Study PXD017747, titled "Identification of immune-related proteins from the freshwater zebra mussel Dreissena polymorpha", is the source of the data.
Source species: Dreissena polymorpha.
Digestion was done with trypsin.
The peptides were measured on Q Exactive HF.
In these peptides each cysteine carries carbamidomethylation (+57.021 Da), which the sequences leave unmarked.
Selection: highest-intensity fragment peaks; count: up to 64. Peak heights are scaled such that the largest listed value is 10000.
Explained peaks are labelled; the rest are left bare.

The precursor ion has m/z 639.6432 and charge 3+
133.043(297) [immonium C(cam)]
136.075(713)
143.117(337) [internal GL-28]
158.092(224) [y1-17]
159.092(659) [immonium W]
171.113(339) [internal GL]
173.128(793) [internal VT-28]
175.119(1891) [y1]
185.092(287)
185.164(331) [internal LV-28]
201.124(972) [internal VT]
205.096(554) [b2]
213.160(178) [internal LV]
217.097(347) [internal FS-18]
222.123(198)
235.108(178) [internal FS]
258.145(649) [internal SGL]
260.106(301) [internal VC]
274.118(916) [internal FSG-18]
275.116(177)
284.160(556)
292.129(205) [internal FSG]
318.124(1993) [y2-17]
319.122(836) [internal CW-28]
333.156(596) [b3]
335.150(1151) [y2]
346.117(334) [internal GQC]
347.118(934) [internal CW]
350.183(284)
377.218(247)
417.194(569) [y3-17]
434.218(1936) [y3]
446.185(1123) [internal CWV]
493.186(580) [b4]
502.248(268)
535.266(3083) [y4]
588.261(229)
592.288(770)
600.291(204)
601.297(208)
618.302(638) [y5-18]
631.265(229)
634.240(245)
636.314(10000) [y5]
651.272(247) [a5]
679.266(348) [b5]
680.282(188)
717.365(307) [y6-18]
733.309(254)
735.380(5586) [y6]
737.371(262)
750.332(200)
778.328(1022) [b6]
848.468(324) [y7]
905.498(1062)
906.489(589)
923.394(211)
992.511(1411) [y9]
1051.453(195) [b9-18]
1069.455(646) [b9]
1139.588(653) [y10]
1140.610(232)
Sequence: FGQCWVFSGLVTTVCR
How sure: confident
Alternatives: none
Elemental formula: C86H129N23O23S2; Calculated mass: 1915.9073 Da; Precursor error: +0.2 ppm; Matched intensity: 85%; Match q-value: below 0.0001; Precursor neutral mass: 1915.908 Da